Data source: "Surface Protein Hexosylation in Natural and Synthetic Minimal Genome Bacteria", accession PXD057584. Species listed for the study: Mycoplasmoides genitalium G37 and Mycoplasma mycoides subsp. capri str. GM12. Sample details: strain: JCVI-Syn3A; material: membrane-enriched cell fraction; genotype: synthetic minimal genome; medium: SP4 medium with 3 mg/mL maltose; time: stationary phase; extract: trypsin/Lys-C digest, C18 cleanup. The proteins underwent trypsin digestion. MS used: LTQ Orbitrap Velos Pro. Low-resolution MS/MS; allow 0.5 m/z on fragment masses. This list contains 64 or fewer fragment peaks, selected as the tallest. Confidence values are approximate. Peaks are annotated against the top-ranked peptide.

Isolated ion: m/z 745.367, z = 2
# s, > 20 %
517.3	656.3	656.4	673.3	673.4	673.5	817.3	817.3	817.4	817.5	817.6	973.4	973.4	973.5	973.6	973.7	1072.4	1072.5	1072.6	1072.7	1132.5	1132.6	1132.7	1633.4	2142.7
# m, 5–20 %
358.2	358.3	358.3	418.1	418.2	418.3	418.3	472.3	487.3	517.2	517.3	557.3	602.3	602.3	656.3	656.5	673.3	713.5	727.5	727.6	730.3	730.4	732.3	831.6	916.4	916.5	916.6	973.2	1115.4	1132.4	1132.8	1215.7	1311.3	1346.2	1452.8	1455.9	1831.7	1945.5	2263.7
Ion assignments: y3 358.3 | y4 487.3 | y5 602.3 | y6 730.3 | y7 817.4 | y8 916.5 | y9 973.5 | y10 1072.6 | b4 418.2 | b5 517.3 | b7 673.4 | b11 1132.6 | y6-NH3 713.5 | b6-NH3 557.3 | b7-NH3 656.3 | b11-NH3 1115.4
Best match: GFNVVGVSQDEPNK
ID confidence: 0.99
Other possibilities: n/a
Calculated monoisotopic mass: 1488.7209 Da
From protein: thioredoxin-dependent peroxiredoxin (TS59_0054, A0AAE2EJN1)
Residues: 56-69
Precursor neutral mass: 1488.719 Da
Specificity: one end was not made by the enzyme